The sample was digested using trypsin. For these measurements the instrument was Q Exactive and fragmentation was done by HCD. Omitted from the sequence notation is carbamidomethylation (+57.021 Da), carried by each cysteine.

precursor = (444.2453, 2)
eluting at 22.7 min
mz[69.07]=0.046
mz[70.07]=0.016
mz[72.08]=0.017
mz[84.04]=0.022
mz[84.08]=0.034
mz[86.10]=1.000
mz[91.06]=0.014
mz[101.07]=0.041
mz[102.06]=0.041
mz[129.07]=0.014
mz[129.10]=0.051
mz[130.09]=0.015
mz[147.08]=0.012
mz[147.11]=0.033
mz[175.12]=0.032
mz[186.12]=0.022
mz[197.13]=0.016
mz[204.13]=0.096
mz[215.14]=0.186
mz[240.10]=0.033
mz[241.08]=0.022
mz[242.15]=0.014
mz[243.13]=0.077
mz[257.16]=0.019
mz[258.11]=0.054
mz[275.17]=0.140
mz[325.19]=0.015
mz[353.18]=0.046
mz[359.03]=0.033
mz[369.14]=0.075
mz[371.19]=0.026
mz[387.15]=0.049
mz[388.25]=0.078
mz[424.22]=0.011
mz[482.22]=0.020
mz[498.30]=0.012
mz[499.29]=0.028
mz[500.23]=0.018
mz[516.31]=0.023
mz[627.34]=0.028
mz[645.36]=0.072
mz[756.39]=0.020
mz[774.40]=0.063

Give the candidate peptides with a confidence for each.
  IEEQLAGK 0.99

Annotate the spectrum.
84.04 -> immonium E-H2O; 84.08 -> immonium K-NH3; 86.10 -> immonium L/I; 101.07 -> immonium Q; 102.06 -> immonium E; 129.07 -> internal-AG; 129.10 -> y1-H2O; 130.09 -> y1-NH3; 147.11 -> y1; 186.12 -> y2-H2O; 204.13 -> y2; 215.14 -> a2; 240.10 -> internal-EQ-H2O; 242.15 -> internal-QL; 243.13 -> b2; 257.16 -> y3-H2O; 258.11 -> internal-EQ; 275.17 -> y3; 353.18 -> internal-EQL-H2O; 369.14 -> internal-EEQ-H2O; 371.19 -> internal-EQL; 387.15 -> internal-EEQ; 388.25 -> y4; 482.22 -> b4-H2O; 499.29 -> y5-NH3; 500.23 -> b4; 516.31 -> y5; 627.34 -> y6-H2O; 645.36 -> y6; 756.39 -> y7-H2O; 774.40 -> y7

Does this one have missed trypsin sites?
No, none.

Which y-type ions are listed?
y1, y2, y3, y4, y5, y6 and y7.